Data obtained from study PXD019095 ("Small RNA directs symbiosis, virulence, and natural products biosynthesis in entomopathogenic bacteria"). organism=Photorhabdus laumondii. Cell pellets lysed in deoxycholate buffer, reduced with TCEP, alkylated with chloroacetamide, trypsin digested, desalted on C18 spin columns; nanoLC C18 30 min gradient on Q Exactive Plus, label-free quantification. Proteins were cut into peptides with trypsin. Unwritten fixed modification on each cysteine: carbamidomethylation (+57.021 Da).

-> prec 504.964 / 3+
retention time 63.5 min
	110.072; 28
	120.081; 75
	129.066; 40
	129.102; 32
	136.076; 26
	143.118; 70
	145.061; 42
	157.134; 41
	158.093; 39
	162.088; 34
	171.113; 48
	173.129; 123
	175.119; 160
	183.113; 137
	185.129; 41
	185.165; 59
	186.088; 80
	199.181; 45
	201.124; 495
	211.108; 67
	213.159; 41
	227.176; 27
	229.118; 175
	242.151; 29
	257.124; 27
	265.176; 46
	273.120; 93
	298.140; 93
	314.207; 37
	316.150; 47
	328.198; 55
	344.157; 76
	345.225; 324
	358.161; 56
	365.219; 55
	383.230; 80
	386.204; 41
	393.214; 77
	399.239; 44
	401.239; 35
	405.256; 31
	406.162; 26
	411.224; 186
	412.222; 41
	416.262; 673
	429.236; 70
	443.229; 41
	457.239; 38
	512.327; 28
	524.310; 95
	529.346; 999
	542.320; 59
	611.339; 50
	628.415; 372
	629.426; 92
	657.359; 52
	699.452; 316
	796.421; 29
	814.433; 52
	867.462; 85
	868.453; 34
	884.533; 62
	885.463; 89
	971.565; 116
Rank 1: EVSLLSGQAVLAGLR (confident)
Modifications: none
Molecular formula: C66H117N19O21
Theoretical neutral mass: 1511.8671 Da
Explained intensity: 86%
Backbone bonds with an ion: 11 of 14
Source protein: D-alanine--D-alanine ligase (ddl, Q7N149)
Peak assignments: 129.066: int AG; 143.118: int AV-28; 145.061: int SG; 157.134: int LA-28; 158.093: y1-17; 171.113: int AV; 175.119: y1; 185.129: int LA; 185.165: int VL-28; 186.088: int GQ; 199.181: int LL-28; 201.124: a2; 211.108: b2-18; 213.159: int VL; 227.176: int LL; 229.118: b2; 242.151: int LAG; 257.124: int GQA; 265.176: y5(2+); 273.120: int SGQ; 298.140: b3-18; 314.207: int SLL; 316.150: b3; 328.198: y3-17; 344.157: int SGQA; 345.225: y3; 386.204: int LSGQ; 399.239: y4-17; 401.239: a4; 411.224: b4-18; 412.222: b4-18+i; 416.262: y4; 429.236: b4; 524.310: b5-18; 529.346: y5; 542.320: b5; 611.339: b6-18; 628.415: y6; 629.426: y6+i; 699.452: y7; 796.421: b8-18; 814.433: b8; 867.462: b9-18; 868.453: b9-18+i; 884.533: y9; 885.463: b9; 971.565: y10